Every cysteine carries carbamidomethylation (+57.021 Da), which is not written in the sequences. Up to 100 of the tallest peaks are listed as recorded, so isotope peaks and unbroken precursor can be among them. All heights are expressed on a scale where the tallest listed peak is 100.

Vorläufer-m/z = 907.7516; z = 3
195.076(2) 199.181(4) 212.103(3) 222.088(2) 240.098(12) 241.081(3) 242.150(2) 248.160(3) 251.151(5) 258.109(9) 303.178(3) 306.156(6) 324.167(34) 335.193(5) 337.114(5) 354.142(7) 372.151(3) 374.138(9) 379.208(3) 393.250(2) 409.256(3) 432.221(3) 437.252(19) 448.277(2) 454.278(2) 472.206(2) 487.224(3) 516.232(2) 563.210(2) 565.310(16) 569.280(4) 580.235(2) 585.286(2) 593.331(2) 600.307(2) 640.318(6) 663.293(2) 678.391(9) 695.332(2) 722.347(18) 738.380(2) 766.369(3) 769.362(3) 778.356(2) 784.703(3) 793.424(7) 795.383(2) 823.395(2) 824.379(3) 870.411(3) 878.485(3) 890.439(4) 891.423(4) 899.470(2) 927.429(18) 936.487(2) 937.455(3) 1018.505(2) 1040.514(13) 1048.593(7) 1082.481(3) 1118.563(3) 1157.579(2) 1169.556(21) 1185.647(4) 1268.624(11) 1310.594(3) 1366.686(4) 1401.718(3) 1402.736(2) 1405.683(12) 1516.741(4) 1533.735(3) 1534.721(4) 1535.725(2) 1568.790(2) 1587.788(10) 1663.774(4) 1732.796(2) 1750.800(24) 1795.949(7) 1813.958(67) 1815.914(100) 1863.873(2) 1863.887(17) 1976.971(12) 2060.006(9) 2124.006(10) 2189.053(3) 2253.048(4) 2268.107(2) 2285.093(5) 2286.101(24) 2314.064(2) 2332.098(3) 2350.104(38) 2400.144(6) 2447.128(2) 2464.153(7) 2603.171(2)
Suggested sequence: EQNPEM[Oxidation]IISEEHVELGTEAHEAGR
Assignment confidence: confident
Calculated monoisotopic mass: 2720.2348 Da
Share of listed intensity explained: 42%
Cleavages seen: 20 of 23
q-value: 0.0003
Source protein: PRC-barrel domain protein (SRIMR7_11620, A0ABY3YY85)
Protein positions: 173-196
Protein's organism: Streptomyces rimosus
Order taken from the database: E1-Q2, A22-R24
Peak annotations: y3 (303.178) | y4 (432.221) | y5 (569.280) | y6 (640.318) | y7 (769.362) | y8 (870.411) | y9 (927.429) | y10 (1040.514) | y11 (1169.556) | y11^2 (585.286) | y12 (1268.624) | y13 (1405.683) | y14 (1534.721) | y15 (1663.774) | y16 (1750.800) | y17 (1863.887) | y18 (1976.971) | y19 (2124.006) | y20 (2253.048) | y21 (2350.104) | y22 (2464.153) | b2 (258.109) | b3 (372.151) | y16-H2O (1732.796) | y19-CH4SO (2060.006) | y20-CH4SO (2189.053) | y21-CH4SO (2286.101) | y21-H2O (2332.098) | y22-CH4SO (2400.144) | y22-NH3 (2447.128) | b2-H2O (240.098) | b2-NH3 (241.081) | b3-H2O (354.142) | b5-H2O (580.235) | int. PEM[Oxidation] (374.138) | int. PEM[Oxidation]I (487.224) | int. PEM[Oxidation]II (600.307) | y14 M+1 (1535.725)

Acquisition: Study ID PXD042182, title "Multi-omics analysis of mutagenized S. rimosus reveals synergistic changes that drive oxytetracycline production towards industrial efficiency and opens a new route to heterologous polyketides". Sample origin: Streptomyces rimosus subsp. rimosus. The sample: material: cells. Digestion was done with trypsin. Spectrometer: Q Exactive HF. Charge deconvolution was applied to those fragments whose charge was readable.